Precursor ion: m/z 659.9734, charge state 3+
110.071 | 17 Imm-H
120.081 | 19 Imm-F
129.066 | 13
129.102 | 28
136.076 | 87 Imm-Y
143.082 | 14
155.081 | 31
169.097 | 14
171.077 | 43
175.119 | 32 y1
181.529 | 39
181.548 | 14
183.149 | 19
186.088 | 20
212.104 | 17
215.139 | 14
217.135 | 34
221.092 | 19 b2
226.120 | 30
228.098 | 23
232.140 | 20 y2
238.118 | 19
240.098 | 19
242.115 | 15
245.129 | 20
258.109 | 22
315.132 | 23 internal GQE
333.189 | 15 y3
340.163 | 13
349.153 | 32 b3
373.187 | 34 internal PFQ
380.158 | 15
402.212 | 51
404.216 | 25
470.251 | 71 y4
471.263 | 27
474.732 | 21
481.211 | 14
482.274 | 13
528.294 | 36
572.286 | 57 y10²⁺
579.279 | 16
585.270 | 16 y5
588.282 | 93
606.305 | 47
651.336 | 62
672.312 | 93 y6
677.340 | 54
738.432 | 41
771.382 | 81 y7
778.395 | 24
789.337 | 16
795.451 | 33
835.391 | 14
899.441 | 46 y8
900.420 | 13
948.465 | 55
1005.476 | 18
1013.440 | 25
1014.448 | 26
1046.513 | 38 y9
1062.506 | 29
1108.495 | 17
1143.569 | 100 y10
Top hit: YGQEQGTAPFQVSN[+0.9840]HTGR
Probability: 99%
Modified residues: deamidation on N14
Elemental formula: C84H124N26O30
Mass error: +0.4 ppm
Share of listed intensity explained: 39%
Bond coverage: 12 of 17
Protein: Latent-transforming growth factor beta-binding protein 1 (Ltbp1, Q8CG19)
Residues whose order the peaks leave open: Y1-G2, E4-A8

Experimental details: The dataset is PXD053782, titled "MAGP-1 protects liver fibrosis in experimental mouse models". This sample is of Mus musculus origin. Recorded for this sample: material: liver extracellular matrix scaffold; genotype: wild type (Mfap2+/+ littermate); treatment: carbon tetrachloride (CCl4) injection; time: 8 weeks of CCl4; extract: decellularized insoluble matrix, in-solution digest. Enzyme: trypsin. Spectra from LTQ Orbitrap Elite, fragmentation method HCD.